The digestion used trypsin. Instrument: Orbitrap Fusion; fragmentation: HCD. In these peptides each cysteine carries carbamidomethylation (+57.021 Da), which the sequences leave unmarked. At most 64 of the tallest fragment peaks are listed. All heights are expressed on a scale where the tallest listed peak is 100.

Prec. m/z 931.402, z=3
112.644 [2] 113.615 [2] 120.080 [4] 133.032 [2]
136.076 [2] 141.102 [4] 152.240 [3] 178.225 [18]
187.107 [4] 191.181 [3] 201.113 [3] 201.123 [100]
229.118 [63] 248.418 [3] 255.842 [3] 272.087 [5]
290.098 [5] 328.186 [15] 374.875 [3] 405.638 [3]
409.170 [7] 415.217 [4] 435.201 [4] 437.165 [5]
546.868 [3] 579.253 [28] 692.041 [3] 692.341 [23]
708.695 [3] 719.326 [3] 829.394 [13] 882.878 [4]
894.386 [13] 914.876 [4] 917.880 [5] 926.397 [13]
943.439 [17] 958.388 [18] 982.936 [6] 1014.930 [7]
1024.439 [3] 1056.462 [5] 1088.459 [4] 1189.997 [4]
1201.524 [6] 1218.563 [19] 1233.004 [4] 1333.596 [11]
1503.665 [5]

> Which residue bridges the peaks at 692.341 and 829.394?
Observed difference: 137.053. Matching residue: histidine (H). Residue mass: 137.059.

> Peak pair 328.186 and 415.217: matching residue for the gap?
The peaks are 87.031 apart, matching serine (S) with residue mass 87.032.

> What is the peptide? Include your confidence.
{"DIVSSDFLSNM[+15.9949]SM[+15.9949]DFQNHLGSCQK": "99%"}

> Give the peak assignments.
435.20 -> y3 | 579.25 -> y5 | 692.34 -> y6 | 829.39 -> y7 | 943.44 -> y8 | 1218.56 -> y10 | 1333.60 -> y11 | 914.88 -> y15^2+ | 958.39 -> y16^2+ | 1014.93 -> y17^2+ | 1088.46 -> y18^2+ | 1233.00 -> y21^2+ | 229.12 -> b2 | 328.19 -> b3 | 415.22 -> b4 | 1503.67 -> y13-CH4SO | 882.88 -> y15-CH4SO^2+ | 982.94 -> y17-CH4SO^2+ | 1056.46 -> y18-CH4SO^2+ | 201.12 -> a2 | 187.11 -> VS internal | 272.09 -> SSD-H2O internal | 290.10 -> SSD internal | 437.17 -> SSDF internal | 120.08 -> immonium F

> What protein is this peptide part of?
Epidermal growth factor receptor (EGFR, P00533), residues 166 to 189.

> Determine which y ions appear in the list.
y3, y5, y6, y7, y8, y10, y11, y15, y16, y17, y18 and y21.

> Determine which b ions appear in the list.
b2, b3 and b4.

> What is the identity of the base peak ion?
For m/z 201.123, the assignment is a2: the first 2 residues (DI), charge 1+, minus CO.